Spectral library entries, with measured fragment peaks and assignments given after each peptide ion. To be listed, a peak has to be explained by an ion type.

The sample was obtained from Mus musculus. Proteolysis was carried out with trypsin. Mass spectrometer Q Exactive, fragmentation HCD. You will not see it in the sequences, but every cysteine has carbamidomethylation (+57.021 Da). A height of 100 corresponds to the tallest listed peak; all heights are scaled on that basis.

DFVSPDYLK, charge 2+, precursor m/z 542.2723
84.0814: 12 [imm. K-NH3]
86.0969: 100 [imm. L/I]
88.0398: 3 [a1]
120.0808: 51 [imm. F]
129.1023: 18 [y1-H2O]
130.0857: 6 [y1-NH3]
136.0754: 15 [imm. Y]
147.1125: 11 [y1]
159.1127: 4 [int VS-CO]
187.1078: 5 [int VS]
213.0860: 7 [int PD]
235.1072: 98 [a2]
260.1954: 6 [y2]
263.1020: 42 [b2]
279.0963: 5 [int DY]
300.1188: 3 [int SPD]
318.1757: 4 [y5²⁺]
362.1702: 4 [b3]
376.1490: 6 [int PDY]
423.2583: 7 [y3]
463.1812: 5 [int SPDY]
635.3387: 15 [y5]
722.3684: 25 [y6]
821.4350: 15 [y7]
Est. probability: 99%

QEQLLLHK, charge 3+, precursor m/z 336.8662
84.0448: 22 [imm. E-H2O]
84.0812: 16 [imm. K-NH3]
86.0969: 100 [imm. L/I]
101.0711: 9 [a1]
102.0554: 2 [imm. E]
110.0716: 11 [imm. H]
129.1023: 15 [y1-H2O]
130.0859: 8 [y1-NH3]
147.1125: 11 [y1]
240.0976: 3 [b2-H2O]
241.0807: 5 [b2-NH3]
251.1500: 10 [int LH]
255.6733: 4 [y4²⁺]
266.1602: 5 [y2-H2O]
284.1713: 10 [y2]
330.8599: 3 [precursor-H2O³⁺]
367.7317: 4 [y6-NH3²⁺]
368.1550: 6 [b3-H2O]
369.1369: 7 [b3-NH3]
386.1630: 4 [b3]
397.2565: 9 [y3]
481.2394: 3 [b4-H2O]
510.3406: 4 [y4]
Est. probability: 99%